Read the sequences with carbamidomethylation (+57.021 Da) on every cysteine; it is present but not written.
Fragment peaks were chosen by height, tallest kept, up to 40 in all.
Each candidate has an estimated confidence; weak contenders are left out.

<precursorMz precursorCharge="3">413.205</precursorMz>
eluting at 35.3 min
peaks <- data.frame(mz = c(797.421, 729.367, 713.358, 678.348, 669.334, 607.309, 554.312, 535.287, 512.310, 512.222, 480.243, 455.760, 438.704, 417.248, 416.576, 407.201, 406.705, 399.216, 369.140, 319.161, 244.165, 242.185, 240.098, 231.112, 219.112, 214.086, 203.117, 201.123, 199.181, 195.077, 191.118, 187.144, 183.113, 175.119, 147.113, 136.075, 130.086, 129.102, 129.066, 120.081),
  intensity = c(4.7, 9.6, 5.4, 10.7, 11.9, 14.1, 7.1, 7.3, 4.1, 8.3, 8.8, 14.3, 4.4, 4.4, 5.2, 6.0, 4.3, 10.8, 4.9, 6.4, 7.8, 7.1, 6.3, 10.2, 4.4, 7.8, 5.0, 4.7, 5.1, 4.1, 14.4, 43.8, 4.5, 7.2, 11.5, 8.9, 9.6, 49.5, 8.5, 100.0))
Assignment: TIFM(ox)GHGPSFK - fairly high, 90%
Molecular formula: C57H84N14O15S | Share of listed intensity explained: 52% | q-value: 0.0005 | Order not fixed by the main ion series: T1-F3, G5-H6, G7-F10
Explained peaks:
120.081: Imm-F
129.102: y1-H2O
187.144: a2
147.113: y1
130.086: y1-NH3
729.367: y7
535.287: y5
407.201: p-H2O+++
438.704: y8++
406.705: y8-CH4SO++

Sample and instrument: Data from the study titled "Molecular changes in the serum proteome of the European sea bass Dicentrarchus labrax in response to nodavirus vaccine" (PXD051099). The material is from Dicentrarchus labrax. The sample: material: blood serum. Protein digestion was performed with trypsin. Spectra from Orbitrap Exploris 480.